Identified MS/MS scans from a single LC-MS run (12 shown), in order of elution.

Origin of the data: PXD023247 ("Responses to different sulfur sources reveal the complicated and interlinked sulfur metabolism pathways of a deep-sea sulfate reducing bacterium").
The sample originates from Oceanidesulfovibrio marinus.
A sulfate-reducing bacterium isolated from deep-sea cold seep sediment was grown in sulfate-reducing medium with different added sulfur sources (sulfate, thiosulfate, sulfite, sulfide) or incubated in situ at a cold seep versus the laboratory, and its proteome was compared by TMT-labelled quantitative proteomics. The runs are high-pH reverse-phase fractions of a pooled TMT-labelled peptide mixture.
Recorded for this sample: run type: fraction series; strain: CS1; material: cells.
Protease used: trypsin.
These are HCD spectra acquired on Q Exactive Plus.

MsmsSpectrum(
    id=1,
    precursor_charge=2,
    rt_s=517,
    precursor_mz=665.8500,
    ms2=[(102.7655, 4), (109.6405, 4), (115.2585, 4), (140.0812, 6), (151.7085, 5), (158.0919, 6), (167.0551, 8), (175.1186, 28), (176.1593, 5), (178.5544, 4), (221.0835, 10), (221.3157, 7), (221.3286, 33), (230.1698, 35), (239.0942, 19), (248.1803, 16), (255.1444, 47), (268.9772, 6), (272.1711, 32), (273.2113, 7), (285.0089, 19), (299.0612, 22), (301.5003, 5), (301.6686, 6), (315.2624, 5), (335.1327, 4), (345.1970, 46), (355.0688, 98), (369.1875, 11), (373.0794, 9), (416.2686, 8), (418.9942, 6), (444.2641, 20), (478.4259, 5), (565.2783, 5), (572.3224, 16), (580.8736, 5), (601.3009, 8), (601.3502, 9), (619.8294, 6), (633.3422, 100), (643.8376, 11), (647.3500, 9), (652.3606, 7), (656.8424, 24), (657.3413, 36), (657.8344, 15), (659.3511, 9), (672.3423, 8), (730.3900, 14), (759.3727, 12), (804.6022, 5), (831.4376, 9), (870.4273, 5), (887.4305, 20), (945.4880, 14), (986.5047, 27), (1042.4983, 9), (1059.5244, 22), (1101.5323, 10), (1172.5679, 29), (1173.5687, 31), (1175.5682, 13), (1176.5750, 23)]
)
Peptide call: (+229.16)-DVQSATNNPR
Posterior probability: 99%
Other possibilities: n/a
Explained intensity: 43%
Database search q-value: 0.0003
Peak assignments: y1-NH3 (158.09) | y1 (175.12) | intact tag (230.17) | y2-NH3 (255.14) | y2 (272.17) | b1 (345.20) | y3-NH3 (369.19) | a2 (416.27) | b2 (444.26) | b3 (572.32) | y5 (601.30) | parent-H2O++ (656.84) | parent-NH3++ (657.34) | b4 (659.35) | y6 (672.34) | b5 (730.39) | y7 (759.37) | b6 (831.44) | y8 (887.43) | b7 (945.49) | y9 (986.50) | b8-NH3 (1042.50) | b8 (1059.52)

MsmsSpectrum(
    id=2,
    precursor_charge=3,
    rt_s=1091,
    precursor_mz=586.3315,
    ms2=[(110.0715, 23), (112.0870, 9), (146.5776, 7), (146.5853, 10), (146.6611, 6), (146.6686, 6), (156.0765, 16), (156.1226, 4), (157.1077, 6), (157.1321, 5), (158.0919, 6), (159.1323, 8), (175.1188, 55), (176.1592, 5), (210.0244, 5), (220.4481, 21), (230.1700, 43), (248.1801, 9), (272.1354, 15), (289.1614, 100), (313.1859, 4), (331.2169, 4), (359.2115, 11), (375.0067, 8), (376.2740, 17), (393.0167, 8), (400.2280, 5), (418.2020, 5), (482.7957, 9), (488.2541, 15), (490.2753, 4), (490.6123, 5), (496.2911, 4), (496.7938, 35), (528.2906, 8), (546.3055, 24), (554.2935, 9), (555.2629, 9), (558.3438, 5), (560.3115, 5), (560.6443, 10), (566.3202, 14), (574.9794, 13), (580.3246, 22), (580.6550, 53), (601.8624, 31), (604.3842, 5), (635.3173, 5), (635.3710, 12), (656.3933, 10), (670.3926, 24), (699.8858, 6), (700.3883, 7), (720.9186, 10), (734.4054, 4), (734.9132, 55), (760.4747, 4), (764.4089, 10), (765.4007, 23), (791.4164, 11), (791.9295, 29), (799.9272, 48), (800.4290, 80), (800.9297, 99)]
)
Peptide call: (+229.16)-EEFK(+229.16)PIHENR
Posterior probability: 99%
Other possibilities: n/a
Explained intensity: 53%
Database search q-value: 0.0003
Peak assignments: immonium H (110.07) | immonium R-NH3 (112.09) | y1-H2O (157.11) | y1-NH3 (158.09) | y1 (175.12) | intact tag (230.17) | y2-NH3 (272.14) | y2 (289.16) | a1 (331.22) | b1 (359.21) | y3 (418.20) | b2 (488.25) | b4++ (496.79) | y4 (555.26) | parent-H2O+++ (580.32) | parent-NH3+++ (580.66) | b6++ (601.86) | b3 (635.32) | y8++ (635.37) | b7++ (670.39) | y9++ (699.89) | y9++ isotope (700.39) | b8++ (734.91) | y6 (765.40) | b9++ (791.93)

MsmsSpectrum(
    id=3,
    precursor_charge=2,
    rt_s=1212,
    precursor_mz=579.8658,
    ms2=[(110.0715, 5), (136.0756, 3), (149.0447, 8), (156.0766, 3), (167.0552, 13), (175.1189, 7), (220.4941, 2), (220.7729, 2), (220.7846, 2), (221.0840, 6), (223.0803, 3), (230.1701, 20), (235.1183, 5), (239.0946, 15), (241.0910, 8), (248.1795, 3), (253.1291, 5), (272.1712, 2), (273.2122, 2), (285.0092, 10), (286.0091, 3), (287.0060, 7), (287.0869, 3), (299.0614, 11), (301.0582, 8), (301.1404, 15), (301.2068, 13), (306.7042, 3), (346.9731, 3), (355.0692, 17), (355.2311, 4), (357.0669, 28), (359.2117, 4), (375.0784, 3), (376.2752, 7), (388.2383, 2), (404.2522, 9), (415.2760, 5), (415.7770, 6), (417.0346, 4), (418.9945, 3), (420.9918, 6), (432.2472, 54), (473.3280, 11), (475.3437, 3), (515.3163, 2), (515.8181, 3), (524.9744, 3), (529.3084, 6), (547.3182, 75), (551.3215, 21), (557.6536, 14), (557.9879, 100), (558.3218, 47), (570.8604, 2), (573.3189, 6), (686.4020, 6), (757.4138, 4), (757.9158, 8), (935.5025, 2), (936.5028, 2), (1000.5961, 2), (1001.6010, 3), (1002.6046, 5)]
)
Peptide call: (+229.16)-GTGQLPK(+229.16)
Posterior probability: 90%
Other possibilities: n/a
Explained intensity: 8%
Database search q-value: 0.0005
Peak assignments: intact tag (230.17) | y1 (376.28) | b2 (388.24) | y2 (473.33) | parent-H2O++ (570.86) | b4 (573.32) | b5 (686.40)

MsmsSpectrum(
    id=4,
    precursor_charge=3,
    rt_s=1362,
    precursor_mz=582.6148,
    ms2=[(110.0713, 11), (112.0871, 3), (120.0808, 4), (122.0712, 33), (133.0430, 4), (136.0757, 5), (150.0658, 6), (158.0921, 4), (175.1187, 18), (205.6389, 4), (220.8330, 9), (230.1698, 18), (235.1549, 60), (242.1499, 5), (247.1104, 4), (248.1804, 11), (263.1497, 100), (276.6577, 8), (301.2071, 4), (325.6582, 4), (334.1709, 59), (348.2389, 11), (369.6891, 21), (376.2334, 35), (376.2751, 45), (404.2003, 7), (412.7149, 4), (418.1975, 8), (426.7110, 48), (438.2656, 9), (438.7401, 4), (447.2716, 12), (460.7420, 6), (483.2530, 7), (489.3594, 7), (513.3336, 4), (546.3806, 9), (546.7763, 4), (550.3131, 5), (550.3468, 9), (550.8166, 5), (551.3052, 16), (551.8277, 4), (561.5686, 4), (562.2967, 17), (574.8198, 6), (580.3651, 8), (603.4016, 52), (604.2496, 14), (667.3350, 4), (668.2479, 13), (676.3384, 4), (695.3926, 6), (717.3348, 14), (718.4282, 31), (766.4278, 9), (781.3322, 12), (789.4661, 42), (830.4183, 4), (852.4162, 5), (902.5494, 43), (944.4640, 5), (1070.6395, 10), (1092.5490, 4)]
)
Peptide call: (+229.16)-AHNDANILC(+57.02)M(+15.99)GER
Posterior probability: 99%
Other possibilities: n/a
Explained intensity: 31%
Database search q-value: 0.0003
Peak assignments: immonium H (110.07) | immonium R-NH3 (112.09) | immonium C(cam) (133.04) | y1-NH3 (158.09) | y1 (175.12) | intact tag (230.17) | b3++ (276.66) | b1 (301.21) | b4-NH3++ (325.66) | b4++ (334.17) | b5++ (369.69) | b6-NH3++ (418.20) | b6++ (426.71) | b2 (438.27) | b7++ (483.25) | y5-CH4SO (604.25) | b4 (667.34) | y5 (668.25) | y6-CH4SO (717.33) | y6 (781.33) | y7-CH4SO (830.42) | b6 (852.42) | y8-CH4SO (944.46)

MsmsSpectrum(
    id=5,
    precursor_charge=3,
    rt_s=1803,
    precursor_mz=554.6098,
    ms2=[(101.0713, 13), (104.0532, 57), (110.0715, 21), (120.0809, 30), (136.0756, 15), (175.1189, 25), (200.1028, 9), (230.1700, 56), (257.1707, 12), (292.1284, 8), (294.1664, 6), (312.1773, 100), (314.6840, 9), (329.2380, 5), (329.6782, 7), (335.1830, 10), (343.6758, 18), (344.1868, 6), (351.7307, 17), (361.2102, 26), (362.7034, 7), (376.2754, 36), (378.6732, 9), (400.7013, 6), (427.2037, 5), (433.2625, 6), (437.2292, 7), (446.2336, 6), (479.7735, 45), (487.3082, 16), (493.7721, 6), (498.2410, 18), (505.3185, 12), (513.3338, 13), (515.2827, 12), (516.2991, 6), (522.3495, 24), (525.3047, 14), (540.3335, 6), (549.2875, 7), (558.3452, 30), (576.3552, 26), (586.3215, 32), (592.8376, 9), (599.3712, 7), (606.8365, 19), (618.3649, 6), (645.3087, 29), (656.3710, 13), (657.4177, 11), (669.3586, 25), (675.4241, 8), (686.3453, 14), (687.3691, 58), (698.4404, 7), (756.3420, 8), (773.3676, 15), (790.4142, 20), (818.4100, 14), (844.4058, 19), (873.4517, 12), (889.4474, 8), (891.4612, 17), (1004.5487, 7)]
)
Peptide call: (+229.16)-MPGATMAQFADHR
Posterior probability: 99%
Other possibilities: n/a
Explained intensity: 55%
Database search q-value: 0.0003
Peak assignments: immonium Q (101.07) | immonium M (104.05) | immonium H (110.07) | immonium F (120.08) | y1 (175.12) | int(AQ) (200.10) | intact tag (230.17) | y2-H2O (294.17) | y2 (312.18) | b1 (361.21) | y6-NH3++ (378.67) | y3 (427.20) | y4 (498.24) | b3 (515.28) | b4 (586.32) | y5 (645.31) | b5-H2O (669.36) | b5 (687.37) | y6-NH3 (756.34) | y6 (773.37) | a6 (790.41) | b6 (818.41) | y7 (844.41) | b7 (889.45)

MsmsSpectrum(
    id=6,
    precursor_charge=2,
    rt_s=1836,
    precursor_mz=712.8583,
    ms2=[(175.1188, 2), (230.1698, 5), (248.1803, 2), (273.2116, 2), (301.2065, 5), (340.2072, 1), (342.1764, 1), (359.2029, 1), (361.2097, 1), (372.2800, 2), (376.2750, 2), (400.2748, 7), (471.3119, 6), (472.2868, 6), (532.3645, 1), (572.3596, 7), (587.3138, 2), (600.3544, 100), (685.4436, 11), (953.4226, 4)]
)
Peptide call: (+229.16)-MASGFDDIPSR
Posterior probability: 90%
Other possibilities: n/a
Explained intensity: 13%
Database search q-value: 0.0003
Peak assignments: y1 (175.12) | intact tag (230.17) | y3-NH3 (342.18) | y3 (359.20) | b1 (361.21) | y4 (472.29) | y5 (587.31) | b7 (953.42)

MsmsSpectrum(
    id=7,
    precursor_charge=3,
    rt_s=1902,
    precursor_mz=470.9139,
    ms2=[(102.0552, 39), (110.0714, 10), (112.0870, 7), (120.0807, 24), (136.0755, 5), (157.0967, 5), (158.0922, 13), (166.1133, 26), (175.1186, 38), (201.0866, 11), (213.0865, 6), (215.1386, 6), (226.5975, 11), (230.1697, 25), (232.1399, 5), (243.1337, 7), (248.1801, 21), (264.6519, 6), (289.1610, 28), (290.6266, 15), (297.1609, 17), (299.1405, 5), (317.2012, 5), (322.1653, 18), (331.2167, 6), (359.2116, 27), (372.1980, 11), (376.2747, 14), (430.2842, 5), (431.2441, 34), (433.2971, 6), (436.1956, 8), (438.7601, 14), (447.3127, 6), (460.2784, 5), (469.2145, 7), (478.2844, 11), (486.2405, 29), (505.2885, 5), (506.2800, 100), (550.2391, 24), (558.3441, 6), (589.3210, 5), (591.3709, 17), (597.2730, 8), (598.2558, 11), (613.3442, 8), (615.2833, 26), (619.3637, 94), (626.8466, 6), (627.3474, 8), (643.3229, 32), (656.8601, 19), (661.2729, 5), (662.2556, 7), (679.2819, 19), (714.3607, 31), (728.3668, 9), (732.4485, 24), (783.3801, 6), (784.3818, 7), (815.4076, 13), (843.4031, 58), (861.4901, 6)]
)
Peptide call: (+229.16)-EFILENM(+15.99)GGR
Posterior probability: 99%
Other possibilities: n/a
Explained intensity: 56%
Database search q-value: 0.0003
Peak assignments: immonium E (102.06) | immonium R-NH3 (112.09) | immonium F (120.08) | y1-NH3 (158.09) | y1 (175.12) | int(LE-CO) (215.14) | intact tag (230.17) | y2 (232.14) | int(LE) (243.13) | y3 (289.16) | a1 (331.22) | b1 (359.21) | y4-CH4SO (372.20) | y4 (436.20) | a2 (478.28) | y5-CH4SO (486.24) | b2 (506.28) | y5 (550.24) | a3 (591.37) | y6-CH4SO (615.28) | b3 (619.36) | y6-H2O (661.27) | y6-NH3 (662.26) | y6 (679.28) | y7-CH4SO (728.37) | b4 (732.45) | b5 (861.49)

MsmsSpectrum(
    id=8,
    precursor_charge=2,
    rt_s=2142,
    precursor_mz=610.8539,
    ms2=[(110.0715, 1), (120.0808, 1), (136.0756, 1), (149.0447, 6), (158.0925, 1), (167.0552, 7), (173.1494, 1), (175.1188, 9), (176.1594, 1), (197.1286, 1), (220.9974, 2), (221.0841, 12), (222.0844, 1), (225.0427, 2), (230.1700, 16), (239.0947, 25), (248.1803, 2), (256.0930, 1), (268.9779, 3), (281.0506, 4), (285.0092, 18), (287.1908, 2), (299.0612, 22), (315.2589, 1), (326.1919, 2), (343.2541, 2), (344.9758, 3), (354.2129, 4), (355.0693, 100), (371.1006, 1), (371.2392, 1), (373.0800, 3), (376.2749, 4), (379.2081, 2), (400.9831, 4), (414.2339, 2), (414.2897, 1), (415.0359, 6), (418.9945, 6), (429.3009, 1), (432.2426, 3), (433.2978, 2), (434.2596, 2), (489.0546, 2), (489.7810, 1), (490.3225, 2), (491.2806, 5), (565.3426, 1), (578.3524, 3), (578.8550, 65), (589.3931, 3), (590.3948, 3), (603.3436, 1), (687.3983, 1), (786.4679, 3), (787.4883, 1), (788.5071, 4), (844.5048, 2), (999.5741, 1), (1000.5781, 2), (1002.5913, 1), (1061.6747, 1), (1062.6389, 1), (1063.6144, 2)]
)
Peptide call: (+229.16)-M(+15.99)GIGFVPVR
Posterior probability: 90%
Other possibilities: n/a
Explained intensity: 26%
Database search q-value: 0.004
Peak assignments: immonium F (120.08) | y1-NH3 (158.09) | y1 (175.12) | intact tag (230.17) | y3-NH3 (354.21) | y3 (371.24) | parent-CH4SO++ (578.86) | b5-CH4SO (687.40) | b6-CH4SO (786.47) | y7 (787.49) | y8 (844.50)

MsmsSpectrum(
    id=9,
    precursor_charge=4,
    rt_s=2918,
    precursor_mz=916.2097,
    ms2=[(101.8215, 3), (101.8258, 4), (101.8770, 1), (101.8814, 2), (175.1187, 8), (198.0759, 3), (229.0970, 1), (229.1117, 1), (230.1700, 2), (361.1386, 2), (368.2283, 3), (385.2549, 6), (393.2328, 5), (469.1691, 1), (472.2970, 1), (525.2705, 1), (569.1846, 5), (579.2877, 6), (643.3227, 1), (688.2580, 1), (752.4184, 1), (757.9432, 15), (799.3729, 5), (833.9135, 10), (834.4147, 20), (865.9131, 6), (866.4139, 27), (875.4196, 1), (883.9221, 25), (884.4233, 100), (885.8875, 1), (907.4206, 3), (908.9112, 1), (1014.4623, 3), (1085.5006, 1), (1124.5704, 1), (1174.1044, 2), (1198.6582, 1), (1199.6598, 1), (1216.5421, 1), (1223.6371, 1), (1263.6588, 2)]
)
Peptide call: (+229.16)-LEPSMIAWK(+229.16)PQTSC(+57.02)C(+57.02)VVMASQGYPGSYR
Posterior probability: 90%
Other possibilities: n/a
Explained intensity: 16%
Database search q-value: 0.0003
Peak assignments: y1 (175.12) | intact tag (230.17) | b2 (472.30) | y5 (579.29) | b9++ (757.94) | y7 (799.37) | y9 (1014.46) | y10 (1085.50) | b15++ (1124.57) | b16++ (1174.10) | y11 (1216.54) | b17++ (1223.64)

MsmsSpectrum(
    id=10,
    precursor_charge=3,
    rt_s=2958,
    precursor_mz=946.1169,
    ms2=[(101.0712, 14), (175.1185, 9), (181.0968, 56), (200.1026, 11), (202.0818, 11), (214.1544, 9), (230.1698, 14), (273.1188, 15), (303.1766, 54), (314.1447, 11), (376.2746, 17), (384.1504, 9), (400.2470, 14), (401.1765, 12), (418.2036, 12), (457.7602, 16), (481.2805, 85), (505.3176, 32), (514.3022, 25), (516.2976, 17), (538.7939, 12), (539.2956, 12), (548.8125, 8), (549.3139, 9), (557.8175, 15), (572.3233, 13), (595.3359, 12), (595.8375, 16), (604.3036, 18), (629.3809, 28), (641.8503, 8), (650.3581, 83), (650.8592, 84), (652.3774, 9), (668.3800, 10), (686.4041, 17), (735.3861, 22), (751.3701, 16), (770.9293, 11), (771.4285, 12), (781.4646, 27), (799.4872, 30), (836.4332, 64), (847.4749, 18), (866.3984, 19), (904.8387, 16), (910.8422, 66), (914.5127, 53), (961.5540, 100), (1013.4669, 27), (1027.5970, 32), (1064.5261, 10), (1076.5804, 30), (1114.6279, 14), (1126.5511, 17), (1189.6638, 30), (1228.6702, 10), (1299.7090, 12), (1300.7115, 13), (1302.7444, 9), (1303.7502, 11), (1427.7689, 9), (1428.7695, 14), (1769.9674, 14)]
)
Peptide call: (+229.16)-ENVYTPMTSDSQQLFDFSVDQR
Posterior probability: 99%
Other possibilities: n/a
Explained intensity: 21%
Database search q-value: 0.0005
Peak assignments: immonium Q (101.07) | y1 (175.12) | intact tag (230.17) | y2 (303.18) | y3-NH3 (401.18) | y3 (418.20) | b3 (572.32) | y5 (604.30) | b4 (735.39) | y6 (751.37) | b5 (836.43) | y7 (866.40) | y8 (1013.47) | b7 (1064.53) | y9 (1126.55)

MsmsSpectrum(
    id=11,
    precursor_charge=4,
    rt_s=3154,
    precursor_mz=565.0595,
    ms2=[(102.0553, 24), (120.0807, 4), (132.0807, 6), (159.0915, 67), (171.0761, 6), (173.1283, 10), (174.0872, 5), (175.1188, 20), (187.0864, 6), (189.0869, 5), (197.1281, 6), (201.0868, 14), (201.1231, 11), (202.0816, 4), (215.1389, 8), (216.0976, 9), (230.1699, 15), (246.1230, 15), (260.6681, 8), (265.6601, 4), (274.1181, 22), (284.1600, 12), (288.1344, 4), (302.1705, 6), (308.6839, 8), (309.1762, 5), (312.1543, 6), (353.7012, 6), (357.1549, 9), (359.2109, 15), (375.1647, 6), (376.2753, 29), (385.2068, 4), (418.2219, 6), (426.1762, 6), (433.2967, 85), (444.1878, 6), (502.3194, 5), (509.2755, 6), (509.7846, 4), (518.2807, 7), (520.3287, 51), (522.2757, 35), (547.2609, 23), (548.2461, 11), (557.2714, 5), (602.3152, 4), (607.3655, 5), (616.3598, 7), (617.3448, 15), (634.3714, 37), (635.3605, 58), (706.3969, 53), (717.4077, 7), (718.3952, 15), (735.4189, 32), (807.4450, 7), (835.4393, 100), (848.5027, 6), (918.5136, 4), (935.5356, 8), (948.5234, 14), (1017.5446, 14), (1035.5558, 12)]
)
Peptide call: (+229.16)-EYLAEISWTSLTNSGK(+229.16)
Posterior probability: 99%
Other possibilities: n/a
Explained intensity: 88%
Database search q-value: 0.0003
Peak assignments: immonium E (102.06) | immonium W (159.09) | int(TS-H2O) (171.08) | int(IS-CO) (173.13) | int(NS-CO) (174.09) | int(TS) (189.09) | int(LT-H2O) (197.13) | int(AE) (201.09) | int(IS) (201.12) | int(NS) (202.08) | int(LT) (215.14) | int(TN) (216.10) | intact tag (230.17) | int(SW-CO) (246.12) | y3++ (260.67) | int(SW) (274.12) | int(TSL-H2O) (284.16) | int(WT) (288.13) | int(TSL) (302.17) | y4-H2O++ (308.68) | y4-NH3++ (309.18) | int(SWT-H2O) (357.15) | b1 (359.21) | int(SWT) (375.16) | y1 (376.28) | y2 (433.30) | y3-H2O (502.32) | y8-H2O++ (509.78) | y3 (520.33) | b2 (522.28) | a3 (607.37) | y4-H2O (616.36) | b3-H2O (617.34) | y4 (634.37) | b3 (635.36) | b4 (706.40) | y5-H2O (717.41) | y5-NH3 (718.40) | y5 (735.42) | a5 (807.45) | b5 (835.44) | y6 (848.50) | y7-NH3 (918.51) | y7 (935.54) | b6 (948.52) | b7-H2O (1017.54) | b7 (1035.56)

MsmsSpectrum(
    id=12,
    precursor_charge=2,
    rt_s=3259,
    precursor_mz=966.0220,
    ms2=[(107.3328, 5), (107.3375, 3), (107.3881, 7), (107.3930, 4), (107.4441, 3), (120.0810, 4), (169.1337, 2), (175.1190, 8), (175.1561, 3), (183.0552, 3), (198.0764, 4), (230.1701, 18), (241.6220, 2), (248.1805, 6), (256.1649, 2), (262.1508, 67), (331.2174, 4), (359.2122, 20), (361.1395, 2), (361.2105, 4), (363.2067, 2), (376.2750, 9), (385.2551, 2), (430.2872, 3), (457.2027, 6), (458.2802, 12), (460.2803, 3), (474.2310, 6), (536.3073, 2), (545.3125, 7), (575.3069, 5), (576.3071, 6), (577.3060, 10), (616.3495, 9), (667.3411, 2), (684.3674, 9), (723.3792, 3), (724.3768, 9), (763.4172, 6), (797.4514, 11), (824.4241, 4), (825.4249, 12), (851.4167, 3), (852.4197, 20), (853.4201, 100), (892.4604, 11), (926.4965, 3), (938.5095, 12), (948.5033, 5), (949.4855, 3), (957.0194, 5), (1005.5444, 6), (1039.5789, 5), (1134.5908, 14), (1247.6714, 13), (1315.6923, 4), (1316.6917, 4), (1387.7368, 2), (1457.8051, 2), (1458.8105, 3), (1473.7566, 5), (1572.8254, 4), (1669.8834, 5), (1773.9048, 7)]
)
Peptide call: (+229.16)-EVSAFELELPLPDSR
Posterior probability: 99%
Other possibilities: n/a
Explained intensity: 51%
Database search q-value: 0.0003
Peak assignments: immonium F (120.08) | y1 (175.12) | intact tag (230.17) | y2 (262.15) | a1 (331.22) | b1 (359.21) | a2 (430.29) | y4-NH3 (457.20) | b2 (458.28) | y4 (474.23) | b3 (545.31) | b4 (616.35) | y6-NH3 (667.34) | y6 (684.37) | b5 (763.42) | y7 (797.45) | b6 (892.46) | y8 (926.50) | parent-H2O++ (957.02) | b7 (1005.54) | y9 (1039.58) | b8 (1134.59) | b9 (1247.67) | y11 (1315.69) | y11 isotope (1316.69) | b11 (1457.81) | b11 isotope (1458.81) | y13 (1473.76) | y14 (1572.83) | b13 (1669.88)